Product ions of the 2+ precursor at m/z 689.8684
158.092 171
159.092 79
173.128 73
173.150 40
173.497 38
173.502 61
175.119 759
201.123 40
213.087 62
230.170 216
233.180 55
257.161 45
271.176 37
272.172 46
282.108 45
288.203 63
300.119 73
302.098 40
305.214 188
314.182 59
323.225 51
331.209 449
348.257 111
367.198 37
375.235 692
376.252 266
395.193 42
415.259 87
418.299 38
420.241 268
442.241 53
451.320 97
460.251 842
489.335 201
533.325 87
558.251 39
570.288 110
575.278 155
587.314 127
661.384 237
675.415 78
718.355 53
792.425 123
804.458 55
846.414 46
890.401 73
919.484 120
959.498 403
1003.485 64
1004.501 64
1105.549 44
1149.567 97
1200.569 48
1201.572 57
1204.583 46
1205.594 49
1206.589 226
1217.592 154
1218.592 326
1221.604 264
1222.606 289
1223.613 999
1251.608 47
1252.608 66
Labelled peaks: 175.119 = y1 +R, 331.209 = y3 +GV, 460.251 = y4 +E, 575.278 = y5 +D, 890.401 = y7 +WE, 1003.485 = y8 +L, 376.252 = b1 +[+304.2071]-A, 489.335 = b2 +L, 675.415 = b3 +W, 804.458 = b4 +E, 919.484 = b5 +D, 1105.549 = b7 +EG, 158.092 = y1-NH3, 257.161 = y2-NH3, 314.182 = y3-NH3, 442.241 = y4-H2O, 558.251 = y5-NH3, 348.257 = a1, 302.098 = int(DEG), 159.092 = immonium W, 305.214 = cleaved tag
Proposed peptide: [+304.2071]-ALWEDEGVR
How sure: 99%
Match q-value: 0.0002
Stretches of unproven order: none

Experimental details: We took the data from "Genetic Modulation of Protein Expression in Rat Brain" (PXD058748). Biological source: Rattus norvegicus. Recorded for this sample: material: whole brain. Protease: trypsin. Precursors were fragmented using HCD; instrument: Orbitrap Fusion.